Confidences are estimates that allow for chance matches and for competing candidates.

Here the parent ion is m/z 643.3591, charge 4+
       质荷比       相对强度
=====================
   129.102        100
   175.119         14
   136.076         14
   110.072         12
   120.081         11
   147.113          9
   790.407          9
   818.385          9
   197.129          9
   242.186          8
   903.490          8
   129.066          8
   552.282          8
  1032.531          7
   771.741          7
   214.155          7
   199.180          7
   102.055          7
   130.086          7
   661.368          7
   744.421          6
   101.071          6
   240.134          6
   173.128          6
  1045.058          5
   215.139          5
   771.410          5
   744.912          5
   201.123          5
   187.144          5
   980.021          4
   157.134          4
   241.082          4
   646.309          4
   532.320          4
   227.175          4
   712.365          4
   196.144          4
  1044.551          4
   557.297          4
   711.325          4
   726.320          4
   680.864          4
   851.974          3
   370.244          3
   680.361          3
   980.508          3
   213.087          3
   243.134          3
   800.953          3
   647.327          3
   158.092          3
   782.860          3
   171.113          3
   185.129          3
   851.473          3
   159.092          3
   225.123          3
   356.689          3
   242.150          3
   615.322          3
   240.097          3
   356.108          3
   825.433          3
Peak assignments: 129.10 is y1-H2O; 147.11 is y1; 790.41 is y6; 242.19 is b2; 903.49 is y7; 1032.53 is y8; 102.06 is imm E; 130.09 is y1-NH3; 661.37 is y5; 101.07 is imm Q; 1045.06 is y17 2+ isotope; 980.02 is y16 2+; 532.32 is y4; 1044.55 is y17 2+; 680.86 is y11 2+ isotope; 851.97 is y14 2+ isotope; 370.24 is b3; 680.36 is y11 2+; 800.95 is y13 2+; 851.47 is y14 2+
Candidates:
1. LKQIEEQTIKAQKELEEQTRK | 99%
Mods: none
Matched intensity: 47%
Protein match: Radixin (RDX, P35241)
Location: 351-371
Protein's organism: Homo sapiens
Observed mass: 2569.407 Da
Order taken from the database: L1-K2, E6-Q7, I9-K10, A11-K13, Q18-R20

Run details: Taxon: Homo sapiens. Experimental condition: material: primary fibroblasts; treatment: interleukin 1-beta; extract: cytoplasmic fraction; method: Q Exactive, data-dependent, label-free. The digesting enzyme was trypsin. Ion dissociation was performed by HCD.